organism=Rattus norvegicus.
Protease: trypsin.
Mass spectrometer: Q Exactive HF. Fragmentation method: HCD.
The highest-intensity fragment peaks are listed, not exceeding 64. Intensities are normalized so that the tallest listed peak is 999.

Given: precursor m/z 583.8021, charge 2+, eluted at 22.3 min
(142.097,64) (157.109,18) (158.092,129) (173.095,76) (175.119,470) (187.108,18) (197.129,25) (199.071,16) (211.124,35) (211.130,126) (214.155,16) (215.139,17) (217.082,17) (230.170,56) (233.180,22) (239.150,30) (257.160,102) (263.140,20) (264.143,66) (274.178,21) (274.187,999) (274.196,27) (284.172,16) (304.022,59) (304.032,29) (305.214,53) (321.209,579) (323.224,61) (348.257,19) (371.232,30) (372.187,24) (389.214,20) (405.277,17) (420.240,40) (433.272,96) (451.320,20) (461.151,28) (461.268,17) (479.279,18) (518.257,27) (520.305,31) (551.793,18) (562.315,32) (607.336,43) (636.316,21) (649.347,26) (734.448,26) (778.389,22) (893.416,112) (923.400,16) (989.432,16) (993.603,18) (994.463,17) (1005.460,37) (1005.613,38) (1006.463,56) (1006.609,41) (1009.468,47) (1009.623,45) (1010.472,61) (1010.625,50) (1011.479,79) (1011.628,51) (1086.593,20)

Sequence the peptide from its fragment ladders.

The neutral mass of the precursor (m/z 583.8021, 2+) is 1165.590 Da.

y ladder, starting at 19.018 for water plus a proton, read from the C-terminus:
y1 175.119: +156.101 = R
y2 274.187: +99.068 = V
y3 389.214: +115.027 = D
y4 518.257: +129.043 = E
From the last y ion up to MH+: 648.34 = residues left unassigned

b series, N-terminal residue first, counted from a proton (1.007):
b1 433.272: +432.265 = Q with the terminal +304.21
b2 520.305: +87.033 = S
b3 649.347: +129.042 = E
b4 778.389: +129.042 = E
b5 893.416: +115.027 = D
Delta mass, final b ion to full peptide (MH+ minus water): 255.17 = a gap that fits R + V (order open)

matched_peptide = [+304.2071]-QSEEDVR; calculated_mass = 1165.590 Da.

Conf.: very strong, 99%
Ion assignments: [(175.12, "y1+"), (274.19, "y2+"), (389.21, "y3+"), (518.26, "y4+"), (433.27, "b1+"), (520.31, "b2+"), (649.35, "b3+"), (778.39, "b4+"), (893.42, "b5+"), (157.11, "y1-H2O+"), (158.09, "y1-NH3+"), (257.16, "y2-NH3+"), (372.19, "y3-NH3+"), (405.28, "a1+"), (199.07, "SE-H2O internal"), (217.08, "SE internal"), (461.15, "SEED internal"), (305.21, "cleaved tag")]